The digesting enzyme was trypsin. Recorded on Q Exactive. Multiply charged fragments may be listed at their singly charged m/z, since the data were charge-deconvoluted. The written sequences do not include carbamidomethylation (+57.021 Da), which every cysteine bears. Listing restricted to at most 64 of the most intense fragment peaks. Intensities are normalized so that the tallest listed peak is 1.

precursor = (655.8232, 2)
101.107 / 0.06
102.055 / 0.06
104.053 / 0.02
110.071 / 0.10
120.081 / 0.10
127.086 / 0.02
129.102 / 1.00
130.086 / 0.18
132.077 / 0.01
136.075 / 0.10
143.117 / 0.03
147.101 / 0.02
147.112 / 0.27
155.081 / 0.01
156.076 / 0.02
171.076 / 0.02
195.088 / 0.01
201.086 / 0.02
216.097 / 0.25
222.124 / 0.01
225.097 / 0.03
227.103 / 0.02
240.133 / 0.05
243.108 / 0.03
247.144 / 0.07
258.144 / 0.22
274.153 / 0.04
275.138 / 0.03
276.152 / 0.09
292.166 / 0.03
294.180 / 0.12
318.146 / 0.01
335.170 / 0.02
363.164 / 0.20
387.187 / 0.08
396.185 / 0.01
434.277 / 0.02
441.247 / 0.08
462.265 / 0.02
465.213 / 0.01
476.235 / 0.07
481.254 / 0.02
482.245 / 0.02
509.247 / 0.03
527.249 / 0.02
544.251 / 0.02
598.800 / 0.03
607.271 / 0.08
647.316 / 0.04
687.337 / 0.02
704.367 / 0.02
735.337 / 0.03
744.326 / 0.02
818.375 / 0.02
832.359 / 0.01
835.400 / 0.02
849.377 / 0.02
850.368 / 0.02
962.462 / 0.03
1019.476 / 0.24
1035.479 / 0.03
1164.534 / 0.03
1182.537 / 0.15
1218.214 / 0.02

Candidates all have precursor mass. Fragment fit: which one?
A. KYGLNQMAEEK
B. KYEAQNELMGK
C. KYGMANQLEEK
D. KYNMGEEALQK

KYGLNQMAEEK (A). Count the b and y ions that match: 15 for A, 6 for B, 8 for C and 5 for D.

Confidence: 0.99
Fragment matches: a1 101.107; imm(E) 102.055; imm(M) 104.053; y1-H2O 129.102; y1-NH3 130.086; imm(Y) 136.075; y1 147.112; AE internal 201.086; NQ internal 243.108; y2-H2O 258.144; b2-H2O 274.153; b2-NH3 275.138; y2 276.152; b2 292.166; y3-H2O 387.187; b4 462.265; y4 476.235; b9-H2O^2+ 509.247; y5 607.271; precursor-NH3^2+ 647.316; b6-NH3 687.337; b6 704.367; y6 735.337; b7-NH3 818.375; y7-NH3 832.359; b7 835.400; y7 849.377; y8 962.462; y9 1019.476; b9 1035.479; b10 1164.534; y10 1182.537